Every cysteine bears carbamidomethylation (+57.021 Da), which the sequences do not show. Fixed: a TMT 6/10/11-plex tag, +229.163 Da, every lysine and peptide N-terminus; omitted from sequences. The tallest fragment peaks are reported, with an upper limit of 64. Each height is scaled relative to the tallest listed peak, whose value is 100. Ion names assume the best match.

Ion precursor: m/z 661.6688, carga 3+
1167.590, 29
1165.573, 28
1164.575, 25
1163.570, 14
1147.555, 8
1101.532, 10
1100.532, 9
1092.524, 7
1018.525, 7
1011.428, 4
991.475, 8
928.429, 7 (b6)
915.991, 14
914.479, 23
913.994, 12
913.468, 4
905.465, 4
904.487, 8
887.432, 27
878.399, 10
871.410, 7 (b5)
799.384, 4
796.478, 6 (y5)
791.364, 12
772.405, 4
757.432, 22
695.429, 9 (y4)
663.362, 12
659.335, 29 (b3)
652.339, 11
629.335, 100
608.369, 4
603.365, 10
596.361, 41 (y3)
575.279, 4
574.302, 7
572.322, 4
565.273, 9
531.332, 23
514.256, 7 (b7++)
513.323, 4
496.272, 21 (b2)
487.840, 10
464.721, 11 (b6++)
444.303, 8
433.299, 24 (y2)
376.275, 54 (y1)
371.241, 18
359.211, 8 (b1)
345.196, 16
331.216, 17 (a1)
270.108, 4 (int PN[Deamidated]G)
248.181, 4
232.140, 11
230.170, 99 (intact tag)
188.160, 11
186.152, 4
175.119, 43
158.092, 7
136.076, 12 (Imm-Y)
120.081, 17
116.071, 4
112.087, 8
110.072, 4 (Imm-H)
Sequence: EHYPN[Deamidated]GVCTVYGK
Estimated confidence: very strong, 98%
Mods: deamidation on N5 | Calculated monoisotopic mass: 1981.9973 Da | Matched intensity: 36% | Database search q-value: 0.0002 | Residues whose order the peaks leave open: P4-N5

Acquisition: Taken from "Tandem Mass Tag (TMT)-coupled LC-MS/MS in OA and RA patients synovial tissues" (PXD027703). The sample originates from Homo sapiens. Experimental condition: run type: fraction series; material: synovial tissue; mixed groups: rheumatoid arthritis pools and osteoarthritis pools; extract: high pH reversed-phase peptide fraction. Proteins were subjected to digestion with trypsin. Spectra were acquired by HCD fragmentation; the instrument was Q Exactive.